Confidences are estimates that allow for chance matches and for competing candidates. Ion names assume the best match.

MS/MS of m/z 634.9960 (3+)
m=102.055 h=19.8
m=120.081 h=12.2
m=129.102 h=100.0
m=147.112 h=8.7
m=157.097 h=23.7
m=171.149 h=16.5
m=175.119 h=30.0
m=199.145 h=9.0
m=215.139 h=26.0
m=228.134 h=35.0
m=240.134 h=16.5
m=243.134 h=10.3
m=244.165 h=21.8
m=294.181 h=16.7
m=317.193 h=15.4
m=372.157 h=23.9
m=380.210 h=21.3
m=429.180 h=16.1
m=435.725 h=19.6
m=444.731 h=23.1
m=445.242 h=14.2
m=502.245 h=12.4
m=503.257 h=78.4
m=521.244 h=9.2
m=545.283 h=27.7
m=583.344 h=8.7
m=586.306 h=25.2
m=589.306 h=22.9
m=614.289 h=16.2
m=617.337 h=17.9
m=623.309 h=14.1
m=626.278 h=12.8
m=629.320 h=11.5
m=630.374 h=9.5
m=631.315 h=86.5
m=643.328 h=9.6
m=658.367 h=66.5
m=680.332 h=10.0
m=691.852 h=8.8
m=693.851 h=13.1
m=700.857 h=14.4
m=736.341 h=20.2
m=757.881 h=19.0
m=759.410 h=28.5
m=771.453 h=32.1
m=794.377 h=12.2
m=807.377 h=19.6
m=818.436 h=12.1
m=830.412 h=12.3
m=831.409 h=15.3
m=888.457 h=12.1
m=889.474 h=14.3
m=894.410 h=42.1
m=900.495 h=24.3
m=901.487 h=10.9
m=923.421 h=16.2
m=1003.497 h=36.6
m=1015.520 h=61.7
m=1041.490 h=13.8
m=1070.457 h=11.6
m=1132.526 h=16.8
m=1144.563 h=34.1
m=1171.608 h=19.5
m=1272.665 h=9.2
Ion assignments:
175.119	y1 +R
317.193	y3 +AA
503.257	y5 +GE
631.315	y6 +Q
759.410	y7 +K
380.210	y7^2+
888.457	y8 +E
444.731	y8^2+
502.245	y9^2+ +D
1132.526	y10 +E
623.309	y11^2+ +L
545.283	b5
658.367	b6 +I
771.453	b7 +L
900.495	b8 +E
1015.520	b9 +D
1144.563	b10 +E
1272.665	b11 +K
700.857	b12^2+ +Q
614.289	y6-NH3
435.725	y8-H2O^2+
691.852	b12-H2O^2+
630.374	a6
629.320	precursor-NH3^3+
215.139	internal LE-CO
243.134	internal LE
445.242	internal YPAI
102.055	E immonium
Possible identities:
1) GRYPAILEDEKQGEAAR, probability 99%
Modifications: none
Elemental formula: C81H131N25O28
Calculated mass: 1901.9595 Da
Share of listed intensity explained: 51%
Observed mass: 1901.966 Da
Order not shown by the fragments: G1-A5, G13-E14
Likely also present: GVAFSAM[Oxidation]GTAGQR/2 at m/z 634.81, with b2 157.097, b3 228.134, y6 589.306, y7 736.341, y8 807.377, y9 894.410

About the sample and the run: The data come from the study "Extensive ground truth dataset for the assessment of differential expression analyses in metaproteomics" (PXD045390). Cleavage enzyme: trypsin. Instrument and fragmentation method: Orbitrap Exploris 480, HCD.